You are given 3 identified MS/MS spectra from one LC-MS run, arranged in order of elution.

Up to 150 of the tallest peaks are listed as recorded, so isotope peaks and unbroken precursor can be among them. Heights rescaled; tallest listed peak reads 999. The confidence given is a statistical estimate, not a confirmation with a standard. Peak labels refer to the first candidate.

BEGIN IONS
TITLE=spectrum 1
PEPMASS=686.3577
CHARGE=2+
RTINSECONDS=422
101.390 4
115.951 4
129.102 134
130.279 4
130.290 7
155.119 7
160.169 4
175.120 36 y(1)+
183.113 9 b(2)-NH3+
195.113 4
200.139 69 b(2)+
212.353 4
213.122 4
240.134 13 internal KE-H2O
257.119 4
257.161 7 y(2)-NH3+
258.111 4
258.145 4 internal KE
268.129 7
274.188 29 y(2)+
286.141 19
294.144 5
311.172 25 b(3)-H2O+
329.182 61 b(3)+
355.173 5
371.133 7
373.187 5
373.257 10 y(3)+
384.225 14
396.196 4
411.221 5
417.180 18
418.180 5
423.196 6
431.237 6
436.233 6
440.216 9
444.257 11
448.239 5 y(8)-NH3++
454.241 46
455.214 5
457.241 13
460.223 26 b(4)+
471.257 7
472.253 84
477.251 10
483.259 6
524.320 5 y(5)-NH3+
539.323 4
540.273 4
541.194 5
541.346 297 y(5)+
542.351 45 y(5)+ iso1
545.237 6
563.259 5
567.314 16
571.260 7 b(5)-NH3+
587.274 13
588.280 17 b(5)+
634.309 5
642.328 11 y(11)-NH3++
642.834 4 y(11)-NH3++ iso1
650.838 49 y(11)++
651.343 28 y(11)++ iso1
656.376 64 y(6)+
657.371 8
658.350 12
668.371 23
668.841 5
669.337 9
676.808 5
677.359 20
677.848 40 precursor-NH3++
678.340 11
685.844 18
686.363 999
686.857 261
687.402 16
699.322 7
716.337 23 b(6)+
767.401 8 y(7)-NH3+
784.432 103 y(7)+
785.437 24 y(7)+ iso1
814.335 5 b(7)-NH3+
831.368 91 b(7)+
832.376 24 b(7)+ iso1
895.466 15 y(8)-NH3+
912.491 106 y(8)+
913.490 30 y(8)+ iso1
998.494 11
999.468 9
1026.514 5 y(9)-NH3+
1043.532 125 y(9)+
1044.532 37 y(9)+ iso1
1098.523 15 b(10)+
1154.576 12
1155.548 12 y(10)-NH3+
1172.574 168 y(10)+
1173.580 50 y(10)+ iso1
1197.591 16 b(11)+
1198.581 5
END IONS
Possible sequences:
1. AKEMQQDPAVVR (near certain, 99%)
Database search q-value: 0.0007

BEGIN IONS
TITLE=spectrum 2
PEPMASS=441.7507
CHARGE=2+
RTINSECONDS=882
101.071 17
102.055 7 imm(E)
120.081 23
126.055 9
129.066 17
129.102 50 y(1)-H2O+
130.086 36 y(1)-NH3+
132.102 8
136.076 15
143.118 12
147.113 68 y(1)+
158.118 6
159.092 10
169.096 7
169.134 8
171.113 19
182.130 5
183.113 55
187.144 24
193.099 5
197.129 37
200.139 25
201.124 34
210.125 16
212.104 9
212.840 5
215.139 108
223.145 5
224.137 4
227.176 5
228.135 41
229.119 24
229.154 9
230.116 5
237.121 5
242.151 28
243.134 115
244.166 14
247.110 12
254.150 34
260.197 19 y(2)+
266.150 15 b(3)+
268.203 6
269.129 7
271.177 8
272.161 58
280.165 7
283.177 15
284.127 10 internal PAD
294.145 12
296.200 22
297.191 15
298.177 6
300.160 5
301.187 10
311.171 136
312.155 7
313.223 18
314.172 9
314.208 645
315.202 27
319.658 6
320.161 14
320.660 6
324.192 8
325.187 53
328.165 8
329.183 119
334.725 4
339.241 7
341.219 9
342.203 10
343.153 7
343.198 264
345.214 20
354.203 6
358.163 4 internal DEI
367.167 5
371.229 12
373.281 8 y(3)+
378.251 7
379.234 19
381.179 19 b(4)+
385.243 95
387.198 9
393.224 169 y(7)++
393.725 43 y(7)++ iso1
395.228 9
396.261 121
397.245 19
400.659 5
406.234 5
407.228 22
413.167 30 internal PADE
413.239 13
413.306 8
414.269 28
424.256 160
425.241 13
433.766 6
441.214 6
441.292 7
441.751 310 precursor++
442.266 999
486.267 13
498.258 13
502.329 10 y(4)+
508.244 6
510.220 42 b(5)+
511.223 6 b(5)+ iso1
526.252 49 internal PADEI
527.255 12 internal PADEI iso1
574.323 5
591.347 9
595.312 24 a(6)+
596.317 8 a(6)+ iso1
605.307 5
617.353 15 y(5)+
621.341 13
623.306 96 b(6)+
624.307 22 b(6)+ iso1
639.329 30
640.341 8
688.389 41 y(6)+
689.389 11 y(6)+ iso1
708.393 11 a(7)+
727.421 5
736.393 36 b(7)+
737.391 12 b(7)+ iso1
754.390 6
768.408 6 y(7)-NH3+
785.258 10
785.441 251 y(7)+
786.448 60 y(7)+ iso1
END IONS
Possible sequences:
1. PPADEIIK (near certain, 99%)
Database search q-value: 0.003

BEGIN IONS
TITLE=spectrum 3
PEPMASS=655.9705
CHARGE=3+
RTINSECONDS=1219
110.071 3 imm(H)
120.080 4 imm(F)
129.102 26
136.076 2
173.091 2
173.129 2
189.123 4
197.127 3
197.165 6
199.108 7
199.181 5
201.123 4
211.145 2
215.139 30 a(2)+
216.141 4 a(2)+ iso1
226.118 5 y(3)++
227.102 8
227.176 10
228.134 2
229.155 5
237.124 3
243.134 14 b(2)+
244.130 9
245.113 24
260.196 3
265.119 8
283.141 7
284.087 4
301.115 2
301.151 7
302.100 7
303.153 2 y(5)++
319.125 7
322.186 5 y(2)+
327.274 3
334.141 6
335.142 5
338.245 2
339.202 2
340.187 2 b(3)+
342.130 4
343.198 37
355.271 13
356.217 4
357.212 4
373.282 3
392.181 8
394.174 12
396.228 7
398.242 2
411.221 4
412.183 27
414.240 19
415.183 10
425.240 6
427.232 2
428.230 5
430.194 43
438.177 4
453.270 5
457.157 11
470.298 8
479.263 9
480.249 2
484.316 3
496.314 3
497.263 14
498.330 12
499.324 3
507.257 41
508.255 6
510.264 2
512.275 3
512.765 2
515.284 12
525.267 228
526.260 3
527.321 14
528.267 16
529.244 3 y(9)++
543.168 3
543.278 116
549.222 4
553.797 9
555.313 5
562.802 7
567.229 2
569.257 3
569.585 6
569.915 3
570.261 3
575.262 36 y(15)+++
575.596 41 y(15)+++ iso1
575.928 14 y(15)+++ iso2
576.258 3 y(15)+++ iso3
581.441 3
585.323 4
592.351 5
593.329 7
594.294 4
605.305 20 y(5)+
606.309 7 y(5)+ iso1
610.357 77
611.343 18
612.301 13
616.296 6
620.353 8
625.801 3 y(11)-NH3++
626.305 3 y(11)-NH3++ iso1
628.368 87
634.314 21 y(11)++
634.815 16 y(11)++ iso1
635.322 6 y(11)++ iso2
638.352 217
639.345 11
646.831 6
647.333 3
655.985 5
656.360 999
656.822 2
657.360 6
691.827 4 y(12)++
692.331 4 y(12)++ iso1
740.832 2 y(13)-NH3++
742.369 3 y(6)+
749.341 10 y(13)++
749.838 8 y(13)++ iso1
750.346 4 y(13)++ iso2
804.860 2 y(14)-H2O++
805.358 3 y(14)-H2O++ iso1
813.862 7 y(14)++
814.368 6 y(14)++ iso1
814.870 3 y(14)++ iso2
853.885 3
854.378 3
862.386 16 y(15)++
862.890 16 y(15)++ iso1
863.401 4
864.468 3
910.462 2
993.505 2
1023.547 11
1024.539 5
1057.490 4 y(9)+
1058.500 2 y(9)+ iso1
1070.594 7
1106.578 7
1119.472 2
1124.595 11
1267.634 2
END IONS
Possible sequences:
1. ELPEDDPLNSNHPGEFR (very likely, 90%)
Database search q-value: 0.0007

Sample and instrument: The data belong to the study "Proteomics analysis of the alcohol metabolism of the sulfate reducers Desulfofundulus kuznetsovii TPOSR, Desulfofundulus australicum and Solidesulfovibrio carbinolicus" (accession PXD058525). Recorded for this sample: organism: Desulfofundulus kuznetsovii; strain: TPOSR; material: cells; genotype: wild type; treatment: electron donor: butanol; dose: 5 mM; medium: sulfate basal medium with cobalt and vitamin B12; time: mid-exponential phase; setting: 55 °C. Protein cleavage by trypsin. The instrument in this experiment was Orbitrap Exploris 480; ions were fragmented by HCD.